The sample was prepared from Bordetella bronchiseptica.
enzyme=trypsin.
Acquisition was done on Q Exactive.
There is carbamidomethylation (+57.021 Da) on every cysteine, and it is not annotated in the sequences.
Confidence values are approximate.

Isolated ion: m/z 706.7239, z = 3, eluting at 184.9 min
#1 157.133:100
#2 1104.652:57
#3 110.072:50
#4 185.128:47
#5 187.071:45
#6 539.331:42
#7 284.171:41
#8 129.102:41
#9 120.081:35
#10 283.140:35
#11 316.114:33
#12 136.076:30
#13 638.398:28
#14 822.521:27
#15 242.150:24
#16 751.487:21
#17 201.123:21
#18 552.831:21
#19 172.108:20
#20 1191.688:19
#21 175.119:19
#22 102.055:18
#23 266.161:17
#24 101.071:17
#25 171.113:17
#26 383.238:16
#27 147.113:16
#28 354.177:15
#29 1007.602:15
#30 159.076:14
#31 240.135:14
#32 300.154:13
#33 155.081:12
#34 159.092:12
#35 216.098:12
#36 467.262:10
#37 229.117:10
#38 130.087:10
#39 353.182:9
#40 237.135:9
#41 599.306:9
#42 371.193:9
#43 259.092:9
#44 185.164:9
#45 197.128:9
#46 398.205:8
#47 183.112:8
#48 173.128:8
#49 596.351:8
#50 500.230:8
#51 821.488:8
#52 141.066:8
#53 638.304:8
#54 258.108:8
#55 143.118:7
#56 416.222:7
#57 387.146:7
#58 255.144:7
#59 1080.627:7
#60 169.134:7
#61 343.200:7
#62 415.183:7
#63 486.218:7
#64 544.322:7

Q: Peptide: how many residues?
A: 22 residues in total.

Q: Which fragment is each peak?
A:
* 147.113 = y1 +K
* 284.171 = y2 +H
* 383.238 = y3 +V
* 539.331 = y5 +GV
* 638.398 = y6 +V
* 751.487 = y7 +L
* 822.521 = y8 +A
* 1007.602 = y10 +GQ
* 1104.652 = y11 +P
* 552.831 = y11++
* 1191.688 = y12 +S
* 596.351 = y12++
* 185.128 = b2 +AL
* 242.150 = b3 +G
* 371.193 = b4 +E
* 500.230 = b5 +E
* 599.306 = b6 +V
* 129.102 = y1-H2O
* 130.087 = y1-NH3
* 266.161 = y2-H2O
* 544.322 = y11-NH3++
* 353.182 = b4-H2O
* 157.133 = a2
* 343.200 = a4
* 143.118 = int. LG-CO
* 155.081 = int. PG
* 159.076 = int. GE-CO
* 171.113 = int. LG
* 173.128 = int. SL-CO
* 183.112 = int. SL-H2O
* 187.071 = int. GE
* 201.123 = int. SL
* 216.098 = int. AGS
* 229.117 = int. EV
* 237.135 = int. VH
* 259.092 = int. EE
* 283.140 = int. PGQ
* 300.154 = int. LGE
* 316.114 = int. GEE
* 354.177 = int. PGQA
* 415.183 = int. GEEV
* 467.262 = int. PGQAL
* 101.071 = Q immonium
* 102.055 = E immonium
* 110.072 = H immonium

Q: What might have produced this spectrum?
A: ALGEEVAGSLSPGQALVGVVHK
Reliability: 0.99

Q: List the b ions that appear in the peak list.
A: b2, b3, b4, b5 and b6.

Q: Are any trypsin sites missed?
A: No site was missed.